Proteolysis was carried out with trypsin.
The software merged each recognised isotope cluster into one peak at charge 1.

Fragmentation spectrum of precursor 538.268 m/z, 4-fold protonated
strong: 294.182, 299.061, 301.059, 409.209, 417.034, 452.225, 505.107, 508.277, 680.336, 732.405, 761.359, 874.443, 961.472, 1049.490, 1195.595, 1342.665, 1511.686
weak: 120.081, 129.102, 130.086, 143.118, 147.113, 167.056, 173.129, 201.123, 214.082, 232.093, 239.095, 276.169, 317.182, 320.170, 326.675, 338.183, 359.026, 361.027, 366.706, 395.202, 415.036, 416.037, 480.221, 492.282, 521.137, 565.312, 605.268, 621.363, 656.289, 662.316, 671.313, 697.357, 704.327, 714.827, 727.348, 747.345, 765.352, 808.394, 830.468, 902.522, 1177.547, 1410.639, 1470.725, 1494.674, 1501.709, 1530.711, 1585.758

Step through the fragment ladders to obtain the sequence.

With m/z 538.268 and charge 4+, the precursor has a neutral mass of 2149.043 Da.

Start at 19.018 (water plus a proton) and follow the y series from the C-terminus:
y1 147.113: +128.095 = K
y2 294.182: +147.069 = F
y3 409.209: +115.027 = D
y4 508.277: +99.068 = V
y5 621.363: +113.086 = L/I
y ion 1195.595: +574.232 = unidentified residues
y ion 1342.665: +147.070 = F
y ion 1470.725: +128.060 = Q
y ion 1585.758: +115.033 = D
Between the last y ion and the whole peptide (MH+): 564.29 = unidentified residues

The b-ion series, read from the N-terminus, with a start of 1.007 (one proton):
b2 201.123: +200.116 = a gap that could be L/I + S, or T + V
b3 338.183: +137.060 = H
b4 395.202: +57.019 = G
b5 452.225: +57.023 = G
b6 565.312: +113.087 = L/I
b7 680.336: +115.024 = D
b8 808.394: +128.058 = Q

Sequence with mass gaps: <gap 200.116>HGGLDQF<gap 574.232>LVDFK. L stands for leucine or isoleucine, which have the same mass.

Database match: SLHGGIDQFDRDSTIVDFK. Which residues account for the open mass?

SL weighs 200.116, for the gap of 200.116.
DRDST weighs 574.235, for the gap of 574.232.
The peptide's calculated mass is 2149.044 Da.

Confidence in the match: high, 99%
Ion assignments:
120.081  imm F
129.102  y(1)-H2O
130.086  y(1)-NH3
147.113  y(1)
173.129  a(2)
201.123  b(2)
276.169  y(2)-H2O
294.182  y(2)
320.170  b(3)-H2O
338.183  b(3)
395.202  b(4)
409.209  y(3)
452.225  b(5)
508.277  y(4)
565.312  b(6)
621.363  y(5)
671.313  b(12)++
680.336  b(7)
714.827  b(13)++
727.348  y(12)-NH3++
765.352  b(14)++
808.394  b(8)
1195.595  y(10)
1342.665  y(11)
1410.639  b(13)-H2O
1470.725  y(12)
1511.686  b(14)-H2O
1585.758  y(13)